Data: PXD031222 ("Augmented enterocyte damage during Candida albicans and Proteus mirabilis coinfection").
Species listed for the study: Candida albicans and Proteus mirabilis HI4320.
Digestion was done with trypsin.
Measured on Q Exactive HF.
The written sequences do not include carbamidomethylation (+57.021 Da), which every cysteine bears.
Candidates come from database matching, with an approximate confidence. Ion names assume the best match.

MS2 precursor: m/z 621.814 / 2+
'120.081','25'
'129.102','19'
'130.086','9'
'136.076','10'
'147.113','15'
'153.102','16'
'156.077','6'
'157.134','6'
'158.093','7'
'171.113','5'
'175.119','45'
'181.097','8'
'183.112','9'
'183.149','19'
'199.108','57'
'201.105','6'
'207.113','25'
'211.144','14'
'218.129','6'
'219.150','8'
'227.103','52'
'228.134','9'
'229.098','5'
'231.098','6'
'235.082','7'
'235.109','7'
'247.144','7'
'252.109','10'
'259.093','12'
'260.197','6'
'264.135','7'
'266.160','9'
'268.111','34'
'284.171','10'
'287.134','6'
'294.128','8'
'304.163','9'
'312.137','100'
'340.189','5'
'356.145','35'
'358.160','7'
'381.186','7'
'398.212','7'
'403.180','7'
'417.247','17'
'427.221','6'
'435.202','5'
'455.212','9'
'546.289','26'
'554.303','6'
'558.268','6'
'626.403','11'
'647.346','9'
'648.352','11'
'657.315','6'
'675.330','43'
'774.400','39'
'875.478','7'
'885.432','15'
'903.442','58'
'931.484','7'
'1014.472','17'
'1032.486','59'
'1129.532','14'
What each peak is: 175.119 = y1 +R, 304.163 = y2 +E, 417.247 = y3 +L, 546.289 = y4 +E, 675.330 = y5 +E, 774.400 = y6 +V, 903.442 = y7 +E, 1032.486 = y8 +E, 1129.532 = y9 +P, 211.144 = b2 +LP, 340.189 = b3 +E, 158.093 = y1-NH3, 287.134 = y2-NH3, 657.315 = y5-H2O, 885.432 = y7-H2O, 1014.472 = y8-H2O, 183.149 = a2, 356.145 = int PEE, 358.160 = int EEV, 455.212 = int PEEV
Call: LPEEVEELER
ID confidence: confident
Runners-up: none
Modified residues: none
Formula: C53H87N13O21
Matched intensity: 43%
Bonds covered: 9 of 9
Source protein: Protein translocase subunit SecA (secA, B4F102)
Protein positions: 833-842
Protein's organism: Proteus mirabilis
Observed mass: 1241.613 Da